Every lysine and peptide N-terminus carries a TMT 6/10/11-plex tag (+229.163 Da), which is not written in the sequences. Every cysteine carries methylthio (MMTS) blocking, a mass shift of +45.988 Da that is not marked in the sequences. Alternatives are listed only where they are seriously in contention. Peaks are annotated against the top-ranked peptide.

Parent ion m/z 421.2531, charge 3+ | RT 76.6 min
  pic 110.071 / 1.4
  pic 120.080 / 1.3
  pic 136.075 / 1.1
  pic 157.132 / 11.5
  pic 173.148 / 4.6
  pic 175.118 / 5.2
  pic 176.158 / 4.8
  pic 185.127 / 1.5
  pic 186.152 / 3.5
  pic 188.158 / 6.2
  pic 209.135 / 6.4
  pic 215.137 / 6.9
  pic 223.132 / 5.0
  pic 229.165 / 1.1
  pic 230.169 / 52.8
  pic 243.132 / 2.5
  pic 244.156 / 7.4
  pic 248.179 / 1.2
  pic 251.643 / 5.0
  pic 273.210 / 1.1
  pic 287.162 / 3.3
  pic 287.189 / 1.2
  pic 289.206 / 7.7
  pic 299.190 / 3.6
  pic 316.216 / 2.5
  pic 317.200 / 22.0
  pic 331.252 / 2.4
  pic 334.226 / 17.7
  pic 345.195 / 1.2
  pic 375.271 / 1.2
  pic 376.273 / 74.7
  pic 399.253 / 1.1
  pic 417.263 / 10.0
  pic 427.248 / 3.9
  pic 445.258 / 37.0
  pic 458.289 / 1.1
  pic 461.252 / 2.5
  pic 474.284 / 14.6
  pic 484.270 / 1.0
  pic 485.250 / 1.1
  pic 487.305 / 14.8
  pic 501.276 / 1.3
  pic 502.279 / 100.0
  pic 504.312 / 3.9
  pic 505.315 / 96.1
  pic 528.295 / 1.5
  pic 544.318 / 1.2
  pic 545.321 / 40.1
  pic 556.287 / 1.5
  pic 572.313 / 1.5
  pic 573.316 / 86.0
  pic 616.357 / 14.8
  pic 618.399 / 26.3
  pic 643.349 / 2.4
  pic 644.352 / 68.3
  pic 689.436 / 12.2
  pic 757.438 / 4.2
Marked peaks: internal AL-CO = 157.132 | internal AL = 185.127 | internal LE-CO = 215.137 | whole tag = 230.169 | internal LE = 243.132 | y2-H2O²⁺ = 244.156 | a1 = 289.206 | b1 = 317.200 | y1 = 376.273 | a2 = 417.263 | b2-H2O = 427.248 | b2 = 445.258 | a3 = 474.284 | b3-H2O = 484.270 | b3-NH3 = 485.250 | y2-H2O = 487.305 | b3 = 502.279 | y2 = 505.315 | a4 = 545.321 | b4-NH3 = 556.287 | b4 = 573.316 | a5 = 616.357 | y3 = 618.399 | b5 = 644.352 | y4 = 689.436 | b6 = 757.438
First choice: SQGAALEK
Reliability: very strong, 99%
Theoretical neutral mass: 1260.7443 Da; Bonds covered: 7 of 7; Protein match: Malate dehydrogenase, cytoplasmic (Mdh1, O88989); Location: 111-118; Organism: Rattus norvegicus; Stretches of unproven order: none

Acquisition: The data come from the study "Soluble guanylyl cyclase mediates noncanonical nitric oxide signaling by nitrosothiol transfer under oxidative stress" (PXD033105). The study covers Mus musculus and Rattus norvegicus. Proteins digested with trypsin, TMT 10-plex labelled, pooled, high-pH RP fractionated; biotinylated (formerly S-nitrosated) peptides enriched by avidin affinity; nano-LC C18 on Orbitrap, data-dependent CID MS/MS. The peptides come from proteins digested with trypsin. These spectra were measured on Q Exactive HF.